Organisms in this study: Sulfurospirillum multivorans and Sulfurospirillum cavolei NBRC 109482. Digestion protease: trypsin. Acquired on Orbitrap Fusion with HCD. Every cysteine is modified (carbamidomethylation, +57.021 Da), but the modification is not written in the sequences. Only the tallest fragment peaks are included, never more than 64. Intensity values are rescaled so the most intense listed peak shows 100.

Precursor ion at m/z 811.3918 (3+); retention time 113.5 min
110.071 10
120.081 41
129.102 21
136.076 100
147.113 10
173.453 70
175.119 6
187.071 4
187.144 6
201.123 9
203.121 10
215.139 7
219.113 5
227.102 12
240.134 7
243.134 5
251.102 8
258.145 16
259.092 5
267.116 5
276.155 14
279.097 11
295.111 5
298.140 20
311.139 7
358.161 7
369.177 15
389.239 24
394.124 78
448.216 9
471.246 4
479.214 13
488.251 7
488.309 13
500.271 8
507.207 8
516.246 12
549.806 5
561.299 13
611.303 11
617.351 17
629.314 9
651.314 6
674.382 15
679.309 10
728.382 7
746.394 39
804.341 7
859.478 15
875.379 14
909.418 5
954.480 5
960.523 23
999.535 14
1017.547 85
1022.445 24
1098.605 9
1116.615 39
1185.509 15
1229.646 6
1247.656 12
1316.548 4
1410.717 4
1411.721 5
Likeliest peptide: YDDLPEAAFYMVGTIEEVIEK
Posterior probability: 99%
Modifications: none | Chemical formula: C111H166N22O37S | Calculated mass: 2431.1505 Da | Explained intensity: 81% | Bond coverage: 17 of 20 | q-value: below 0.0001 | Protein: ATP synthase subunit beta (atpD, A0AA86AK08) | Order not shown by the fragments: Y1-D2, P5-A7
Interpreted peaks: 120.081 = imm F, 129.102 = y1-H2O, 136.076 = imm Y, 147.113 = y1, 187.144 = TI-CO internal, 215.139 = TI internal, 219.113 = AF internal, 227.102 = PE internal, 243.134 = IE internal, 251.102 = a2, 258.145 = y2-H2O, 259.092 = EE internal, 267.116 = YM-CO internal, 276.155 = y2, 279.097 = b2, 295.111 = YM internal, 298.140 = PEA internal, 311.139 = FY internal, 358.161 = EEV internal, 369.177 = PEAA internal, 389.239 = y3, 394.124 = b3, 471.246 = IEEV internal, 479.214 = a4, 488.309 = y4, 500.271 = y9-H2O++, 507.207 = b4, 516.246 = PEAAF internal, 549.806 = y10-H2O++, 617.351 = y5, 679.309 = PEAAFY internal, 728.382 = y6-H2O, 746.394 = y6, 804.341 = b7, 859.478 = y7, 875.379 = b8, 954.480 = y17-H2O++, 960.523 = y8, 999.535 = y9-H2O, 1017.547 = y9, 1022.445 = b9, 1098.605 = y10-H2O, 1116.615 = y10, 1185.509 = b10, 1229.646 = y11-H2O, 1247.656 = y11, 1316.548 = b11, 1410.717 = y12, 1411.721 = y12 iso1